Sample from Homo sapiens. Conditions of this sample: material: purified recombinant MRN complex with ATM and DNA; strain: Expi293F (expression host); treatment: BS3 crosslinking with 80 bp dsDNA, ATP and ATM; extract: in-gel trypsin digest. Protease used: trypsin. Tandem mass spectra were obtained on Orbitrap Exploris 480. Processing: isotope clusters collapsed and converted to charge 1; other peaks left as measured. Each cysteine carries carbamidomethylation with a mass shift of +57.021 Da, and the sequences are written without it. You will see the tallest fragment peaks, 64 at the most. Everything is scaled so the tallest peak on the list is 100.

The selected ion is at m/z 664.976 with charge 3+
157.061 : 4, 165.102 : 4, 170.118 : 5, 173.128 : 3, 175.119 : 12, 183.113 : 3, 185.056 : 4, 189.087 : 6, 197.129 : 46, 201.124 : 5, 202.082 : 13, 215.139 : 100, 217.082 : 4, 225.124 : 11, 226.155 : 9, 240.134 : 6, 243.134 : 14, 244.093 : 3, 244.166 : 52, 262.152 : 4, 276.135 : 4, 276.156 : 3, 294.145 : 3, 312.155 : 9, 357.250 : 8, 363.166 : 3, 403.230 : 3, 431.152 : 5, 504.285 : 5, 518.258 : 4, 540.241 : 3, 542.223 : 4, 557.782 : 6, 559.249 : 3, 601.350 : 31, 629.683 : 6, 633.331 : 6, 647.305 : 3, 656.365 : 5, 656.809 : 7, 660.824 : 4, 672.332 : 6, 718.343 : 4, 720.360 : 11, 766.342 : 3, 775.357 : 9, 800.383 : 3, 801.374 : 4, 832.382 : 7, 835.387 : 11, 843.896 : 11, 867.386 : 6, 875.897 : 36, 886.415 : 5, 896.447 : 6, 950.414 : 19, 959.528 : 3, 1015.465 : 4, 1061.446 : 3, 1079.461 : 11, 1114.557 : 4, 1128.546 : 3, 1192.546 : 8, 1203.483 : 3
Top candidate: EISNNDKLQ(+0.98)DDSEM(+15.99)LPK - 99%
Molecular formula: C81H133N21O35S
Intensity explained: 69%
Cleavages seen: 14 of 16
Source protein: Nibrin (NBN, O60934)
Protein's organism: Homo sapiens
Interpreted peaks: a2 = 215.139 | y2 = 244.166 | y15^2 = 875.897 | y8 = 950.414 | b2 = 243.134 | internal SN = 202.082 | y7 = 835.387 | y9 = 1079.461 | y15-CH4SO^2 = 843.896 | y6 = 720.360 | b2-H2O = 225.124 | y2-H2O = 226.155 | b3-H2O = 312.155 | y13^2 = 775.357 | y3 = 357.250 | y10 = 1192.546 | y14^2 = 832.382 | internal SE-CO = 189.087 | b8-H2O = 896.447 | y15-NH3^2 = 867.386 | y5 = 633.331 | y8-CH4SO = 886.415 | y6-CH4SO = 656.365 | y4 = 504.285 | internal IS = 201.124 | internal SNND = 431.152 | y11^2 = 660.824 | y12^2 = 718.343 | internal SE = 217.082 | y9-CH4SO = 1015.465 | b7 = 801.374 | y10-CH4SO = 1128.546 | internal IS-H2O = 183.113 | y14-CH4SO^2 = 800.383 | internal IS-CO = 173.128 | y9-H2O = 1061.446